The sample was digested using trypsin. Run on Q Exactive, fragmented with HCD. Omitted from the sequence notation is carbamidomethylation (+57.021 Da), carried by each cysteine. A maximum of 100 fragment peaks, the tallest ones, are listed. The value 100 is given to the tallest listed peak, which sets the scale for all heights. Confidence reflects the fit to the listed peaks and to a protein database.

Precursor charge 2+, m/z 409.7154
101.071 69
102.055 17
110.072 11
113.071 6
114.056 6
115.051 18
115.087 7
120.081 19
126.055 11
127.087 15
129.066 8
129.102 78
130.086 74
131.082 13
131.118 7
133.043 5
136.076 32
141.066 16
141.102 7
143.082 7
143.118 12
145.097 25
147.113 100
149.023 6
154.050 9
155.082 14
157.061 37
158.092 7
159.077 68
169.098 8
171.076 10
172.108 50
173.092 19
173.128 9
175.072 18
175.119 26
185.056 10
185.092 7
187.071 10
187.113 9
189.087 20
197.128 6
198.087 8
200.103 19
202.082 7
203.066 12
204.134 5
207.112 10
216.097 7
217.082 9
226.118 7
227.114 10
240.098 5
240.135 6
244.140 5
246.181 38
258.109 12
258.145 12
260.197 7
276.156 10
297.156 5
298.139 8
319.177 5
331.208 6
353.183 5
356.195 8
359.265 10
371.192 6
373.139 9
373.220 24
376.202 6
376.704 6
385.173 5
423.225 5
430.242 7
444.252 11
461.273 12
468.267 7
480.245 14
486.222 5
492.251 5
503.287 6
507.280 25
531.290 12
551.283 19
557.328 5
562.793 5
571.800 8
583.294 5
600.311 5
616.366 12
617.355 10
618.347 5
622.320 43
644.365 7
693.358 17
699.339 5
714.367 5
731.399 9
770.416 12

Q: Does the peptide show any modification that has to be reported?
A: No modification to report.

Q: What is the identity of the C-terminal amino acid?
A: Lysine, i.e. K.

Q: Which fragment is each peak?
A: 147.11 = y_1; 246.18 = y_2; 359.27 = y_3; 616.37 = y_5; 731.40 = y_6; 203.07 = b_2; 129.10 = y_1-H2O; 130.09 = y_1-NH3; 714.37 = y_6-NH3; 185.06 = b_2-H2O; 175.07 = a_2; 101.07 = Q immonium; 102.06 = E immonium

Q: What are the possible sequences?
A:
* SDEQIVK: 85%
* SNEELVK: 5%
The fragments do not clearly separate these candidates.

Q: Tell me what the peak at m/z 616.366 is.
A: mz=616.366; ion=y_5; description=the last 5 residues (EQIVK), charge 1+